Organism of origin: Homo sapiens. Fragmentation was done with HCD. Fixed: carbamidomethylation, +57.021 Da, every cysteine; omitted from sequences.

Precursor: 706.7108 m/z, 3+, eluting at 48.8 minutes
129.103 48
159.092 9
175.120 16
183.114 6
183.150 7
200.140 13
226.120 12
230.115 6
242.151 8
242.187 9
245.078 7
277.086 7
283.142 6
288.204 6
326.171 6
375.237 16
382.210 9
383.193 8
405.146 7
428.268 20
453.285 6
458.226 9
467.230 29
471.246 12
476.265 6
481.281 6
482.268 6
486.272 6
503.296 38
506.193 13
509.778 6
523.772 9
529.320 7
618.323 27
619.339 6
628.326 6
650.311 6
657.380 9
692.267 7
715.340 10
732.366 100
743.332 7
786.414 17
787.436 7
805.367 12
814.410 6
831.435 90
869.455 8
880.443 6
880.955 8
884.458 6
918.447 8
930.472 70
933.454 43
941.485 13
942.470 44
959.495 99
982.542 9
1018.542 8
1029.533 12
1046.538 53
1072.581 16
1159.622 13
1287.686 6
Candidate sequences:
* KIWTQEM[+15.9949]LLQVNDQSLR (confidence 0.99)
Modified residues: oxidation on M7 | Theoretical neutral mass: 2117.0939 Da | Precursor error: +7.9 ppm | Intensity explained: 72%
Matched peaks: 175.120 = y1; 288.204 = y2; 375.237 = y3; 503.296 = y4; 618.323 = y5; 732.366 = y6; 831.435 = y7; 959.495 = y8; 1072.581 = y9; 242.187 = b2; 428.268 = b3; 529.320 = b4; 657.380 = b5; 786.414 = b6; 933.454 = b7; 467.230 = b7++; 1046.538 = b8; 523.772 = b8++; 1159.622 = b9; 1287.686 = b10; 486.272 = y4-NH3; 715.340 = y6-NH3; 814.410 = y7-NH3; 941.485 = y8-H2O; 942.470 = y8-NH3; 471.246 = y8-H2O++; 869.455 = b7-CH4SO; 458.226 = b7-H2O++; 982.542 = b8-CH4SO; 1018.542 = a8; 230.115 = TQ internal; 242.151 = LQ internal; 277.086 = EM[+15.9949] internal; 405.146 = QEM[+15.9949] internal; 506.193 = TQEM[+15.9949] internal; 159.092 = immonium W